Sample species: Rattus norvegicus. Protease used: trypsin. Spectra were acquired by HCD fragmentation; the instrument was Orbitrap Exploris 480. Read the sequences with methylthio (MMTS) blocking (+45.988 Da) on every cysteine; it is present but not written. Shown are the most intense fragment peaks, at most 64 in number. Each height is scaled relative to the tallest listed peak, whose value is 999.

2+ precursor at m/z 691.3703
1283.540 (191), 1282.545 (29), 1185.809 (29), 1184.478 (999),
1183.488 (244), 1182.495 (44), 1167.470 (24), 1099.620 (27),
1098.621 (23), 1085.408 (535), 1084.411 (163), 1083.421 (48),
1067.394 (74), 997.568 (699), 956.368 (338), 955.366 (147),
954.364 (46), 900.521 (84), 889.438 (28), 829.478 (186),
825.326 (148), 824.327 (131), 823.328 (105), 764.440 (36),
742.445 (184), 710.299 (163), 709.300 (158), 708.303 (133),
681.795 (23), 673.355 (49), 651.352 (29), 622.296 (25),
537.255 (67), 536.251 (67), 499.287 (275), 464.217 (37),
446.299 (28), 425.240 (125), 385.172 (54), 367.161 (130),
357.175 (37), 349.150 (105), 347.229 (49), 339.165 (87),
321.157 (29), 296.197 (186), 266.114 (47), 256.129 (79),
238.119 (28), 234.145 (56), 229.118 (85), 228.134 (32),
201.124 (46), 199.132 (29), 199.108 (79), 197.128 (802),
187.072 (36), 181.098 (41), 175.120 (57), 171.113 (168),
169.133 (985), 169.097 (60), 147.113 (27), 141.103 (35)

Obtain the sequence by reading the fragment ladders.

The precursor at m/z 691.3703 with charge 2+ has a neutral mass of 1380.726 Da.

Start at 19.018 (water plus a proton) and follow the y series from the C-terminus:
y1 147.113: +128.095 = K
y2 234.145: +87.032 = S
y3 347.229: +113.084 = L/I
y4 446.299: +99.070 = V
y(n) 742.445: +296.146 = an unread stretch
y(n) 829.478: +87.033 = S
y(n) 900.521: +71.043 = A
y(n) 997.568: +97.047 = P
y(n) 1098.621: +101.053 = T
Interval from the last y ion to the full peptide (MH+): 283.11 = a gap that fits P + W (order open)

b ions, from the N-terminus, starting at a proton (1.007):
b(n) 187.072: +186.065 = a gap that fits W, or A + D, or E + G (order open)
b(n) 385.172: +198.100 = a gap that fits P + T (order open)

Joining the ladders at b 187.072 and y 1098.621: 97.05 = P

From these steps alone: <186.065>PTPAS<296.146>VLSK. Any L could be I.

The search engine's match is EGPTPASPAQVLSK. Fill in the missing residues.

The gap of 186.065 is EG, calculated 186.064.
The gap of 296.146 is PAQ, calculated 296.148.
Whole peptide: calculated 1380.725 Da, measured 1380.726.

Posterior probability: 99%
Fragment ions: 147.113: y(1)+, 187.072: b(2)+, 234.145: y(2)+, 256.129: a(3)+, 266.114: b(3)-H2O+, 347.229: y(3)+, 357.175: a(4)+, 367.161: b(4)-H2O+, 385.172: b(4)+, 446.299: y(4)+, 464.217: b(5)-H2O+, 499.287: y(10)++, 742.445: y(7)+, 829.478: y(8)+, 900.521: y(9)+, 997.568: y(10)+, 1098.621: y(11)+, 1099.620: y(11)+ M+1